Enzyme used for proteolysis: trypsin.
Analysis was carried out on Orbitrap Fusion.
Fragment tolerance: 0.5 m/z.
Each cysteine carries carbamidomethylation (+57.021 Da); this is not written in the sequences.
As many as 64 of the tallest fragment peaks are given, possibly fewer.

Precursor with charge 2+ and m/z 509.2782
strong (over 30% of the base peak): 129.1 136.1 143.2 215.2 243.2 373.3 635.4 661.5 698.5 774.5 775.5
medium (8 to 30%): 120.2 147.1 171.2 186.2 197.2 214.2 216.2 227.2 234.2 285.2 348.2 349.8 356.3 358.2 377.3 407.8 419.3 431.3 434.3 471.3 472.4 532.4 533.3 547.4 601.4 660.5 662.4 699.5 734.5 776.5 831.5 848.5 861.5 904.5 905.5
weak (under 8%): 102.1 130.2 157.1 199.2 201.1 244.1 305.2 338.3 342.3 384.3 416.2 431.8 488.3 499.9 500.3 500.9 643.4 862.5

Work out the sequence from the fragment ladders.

A precursor at m/z 509.2782 with charge 2+ means a neutral mass of 1016.542 Da.

For the y series, read from the C-terminus and start from water plus a proton (19.018):
y1 147.1: +128.1 = K/Q
y2 234.2: +87.1 = S
y3 305.2: +71.0 = A
y4 434.3: +129.1 = E
y5 547.4: +113.1 = L/I
y6 660.5: +113.1 = L/I
y7 775.5: +115.0 = D
y8 904.5: +129.0 = E
From the end of the y ladder to the whole peptide (MH+): 113.0 = L/I

b fragments, read from the N-terminus, starting with one proton (1.007):
b2 243.2: +242.2 = a gap that could be E + L/I, or K/Q + N
b3 358.2: +115.0 = D
b4 471.3: +113.1 = L/I

The matched sequence, LEDLIEASK, has a theoretical mass of 1016.539 Da. These steps cannot tell L from I or K from Q.

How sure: 99%
Peak annotations:
129.1: y1-H2O
147.1: y1
215.2: a2
234.2: y2
243.2: b2
305.2: y3
358.2: b3
416.2: y4-H2O
434.3: y4
471.3: b4
500.3: p-H2O++
547.4: y5
643.4: y6-NH3
660.5: y6
775.5: y7
776.5: y7 iso1
904.5: y8
905.5: y8 iso1